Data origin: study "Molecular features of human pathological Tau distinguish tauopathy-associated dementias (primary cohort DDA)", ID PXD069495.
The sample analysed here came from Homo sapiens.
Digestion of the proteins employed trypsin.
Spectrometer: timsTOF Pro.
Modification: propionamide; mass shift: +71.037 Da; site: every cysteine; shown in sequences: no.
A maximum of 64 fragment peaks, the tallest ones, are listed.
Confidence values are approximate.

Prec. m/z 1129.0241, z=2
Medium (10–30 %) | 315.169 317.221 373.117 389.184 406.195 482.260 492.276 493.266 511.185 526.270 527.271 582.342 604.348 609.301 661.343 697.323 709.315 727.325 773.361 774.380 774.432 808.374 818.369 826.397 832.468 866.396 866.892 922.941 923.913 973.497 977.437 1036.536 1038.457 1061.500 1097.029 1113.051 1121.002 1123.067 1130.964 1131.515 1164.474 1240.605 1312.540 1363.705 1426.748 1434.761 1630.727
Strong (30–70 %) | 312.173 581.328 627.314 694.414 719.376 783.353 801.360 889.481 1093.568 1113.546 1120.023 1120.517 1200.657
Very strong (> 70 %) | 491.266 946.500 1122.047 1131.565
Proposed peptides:
1) [Delta:H(2)C(2)]-LWVDSCSEM[Oxidation]FGGLDICAVK 80%
Fragment ions:
| m/z | ion |
|---|---|
| 317.221 | y(3) |
| 491.266 | y(4) |
| 511.185 | int(SEM[Oxidation]F) |
| 604.348 | y(5) |
| 609.301 | b(5)-18 |
| 627.314 | b(5) |
| 719.376 | y(6) |
| 773.361 | a(6) |
| 783.353 | b(6)-18 |
| 801.360 | b(6) |
| 889.481 | y(8) |
| 946.500 | y(9) |
| 1093.568 | y(10) |
| 1120.023 | precursor-18^2 |
| 1120.517 | precursor-17^2 |
| 1164.474 | b(9) |
| 1240.605 | y(11) |
| 1630.727 | y(14) |